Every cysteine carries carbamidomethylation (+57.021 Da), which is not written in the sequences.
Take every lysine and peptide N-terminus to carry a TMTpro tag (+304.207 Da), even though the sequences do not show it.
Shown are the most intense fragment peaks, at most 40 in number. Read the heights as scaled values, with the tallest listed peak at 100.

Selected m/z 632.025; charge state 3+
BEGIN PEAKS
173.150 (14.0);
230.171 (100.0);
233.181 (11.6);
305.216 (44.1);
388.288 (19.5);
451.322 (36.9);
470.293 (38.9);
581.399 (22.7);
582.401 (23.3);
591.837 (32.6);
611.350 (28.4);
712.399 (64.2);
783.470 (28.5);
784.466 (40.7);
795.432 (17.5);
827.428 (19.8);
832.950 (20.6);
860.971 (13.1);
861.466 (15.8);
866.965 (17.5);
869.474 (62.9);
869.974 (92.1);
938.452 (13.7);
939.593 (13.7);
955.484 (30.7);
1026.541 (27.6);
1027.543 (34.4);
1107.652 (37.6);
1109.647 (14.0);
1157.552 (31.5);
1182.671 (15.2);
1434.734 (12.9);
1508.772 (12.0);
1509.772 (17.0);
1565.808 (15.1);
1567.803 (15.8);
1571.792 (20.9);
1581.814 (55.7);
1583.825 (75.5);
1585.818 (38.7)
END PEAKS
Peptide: KSDQDTCK
Chance of being right: 99%
Other possibilities: none found
Mods: only the fixed ones | Calculated monoisotopic mass: 1893.0447 Da | Backbone bonds with an ion: 6 of 7 | From protein: Solute carrier family 12 member 2 (Slc12a2, P55012)
Matched peaks: y1 451.322, y2 611.350, y3 712.399, y4 827.428, y5 955.484, y7 1157.552, b3 939.593, b3^2 470.293, b5 1182.671, b5^2 591.837, y5-NH3 938.452, intact tag 305.216

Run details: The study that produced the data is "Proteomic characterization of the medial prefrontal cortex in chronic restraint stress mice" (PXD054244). The sample was obtained from Mus musculus. Experimental condition: material: medial prefrontal cortex. The protease used was trypsin. The peptides were measured on Orbitrap Fusion Lumos.